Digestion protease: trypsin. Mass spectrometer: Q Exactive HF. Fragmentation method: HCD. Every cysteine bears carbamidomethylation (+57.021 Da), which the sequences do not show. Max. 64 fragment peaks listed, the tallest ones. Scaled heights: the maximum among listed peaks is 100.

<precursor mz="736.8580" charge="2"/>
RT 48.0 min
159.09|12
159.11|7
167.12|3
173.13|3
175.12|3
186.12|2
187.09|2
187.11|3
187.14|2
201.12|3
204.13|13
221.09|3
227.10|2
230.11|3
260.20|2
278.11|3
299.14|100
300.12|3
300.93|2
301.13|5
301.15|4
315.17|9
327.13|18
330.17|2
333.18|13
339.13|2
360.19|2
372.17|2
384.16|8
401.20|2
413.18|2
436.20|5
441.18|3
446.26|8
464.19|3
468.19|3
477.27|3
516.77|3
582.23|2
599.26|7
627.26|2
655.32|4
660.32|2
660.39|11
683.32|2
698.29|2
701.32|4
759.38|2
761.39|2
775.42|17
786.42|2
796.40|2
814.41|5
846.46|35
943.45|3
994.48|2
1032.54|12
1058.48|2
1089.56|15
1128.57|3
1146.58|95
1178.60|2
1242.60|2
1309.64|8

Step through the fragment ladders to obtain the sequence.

Taking the precursor at m/z 736.8580 with its charge of 2+, we get a neutral mass of 1471.701 Da.

y ions in order from the C-terminus, measured from water plus a proton (19.018):
y2 204.13: +185.11 = a gap that may be G + K (this step gives no order)
y3 333.18: +129.05 = E
y4 446.26: +113.08 = L/I
y? 660.39: +214.13 = a gap that may be L/I + T (this step gives no order)
y? 775.42: +115.03 = D
y? 846.46: +71.04 = A
y? 1032.54: +186.08 = W
y? 1089.56: +57.02 = G
y? 1146.58: +57.02 = G
y? 1309.64: +163.06 = Y
Difference between MH+ and the last y ion: 163.07 = Y

The b series is read from the N-terminus and starts from a proton (1.007):
b2 327.13: +326.12 = a gap consistent with Y + Y
b3 384.16: +57.03 = G
b4 441.18: +57.02 = G
b5 627.26: +186.08 = W
b6 698.29: +71.03 = A

Putting the steps together: YYGGWAD(214.13 Da)LE(185.11 Da). This is not a full sequence. L is written for L/I.

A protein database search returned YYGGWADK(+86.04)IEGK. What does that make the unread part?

214.13: K(+86.04), 214.132 by calculation
185.11: GK, 185.116 by calculation
Peptide mass: 1471.698 Da (calculated).

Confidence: high
Fragment assignments: {"a2": 299.14, "y10": 1146.58, "y7": 846.46, "b2": 327.13, "y6": 775.42, "y9": 1089.56, "y2": 204.13, "y3": 333.18, "y8": 1032.54, "immonium W": 159.09, "y5": 660.39, "y3-H2O": 315.17, "y11": 1309.64, "y4": 446.26, "b3": 384.16, "a5": 599.26, "int GGW": 301.13, "y11 2+": 655.32, "y2-NH3": 187.11, "int YGG": 278.11, "int YGGW": 464.19, "y10-H2O": 1128.57, "int YG": 221.09, "b4": 441.18, "y8 2+": 516.77, "int ADK(+86.04)": 401.20, "b5": 627.26, "a4": 413.18, "int GGWA": 372.17, "y2-H2O": 186.12, "int DK(+86.04)": 330.17, "b6": 698.29}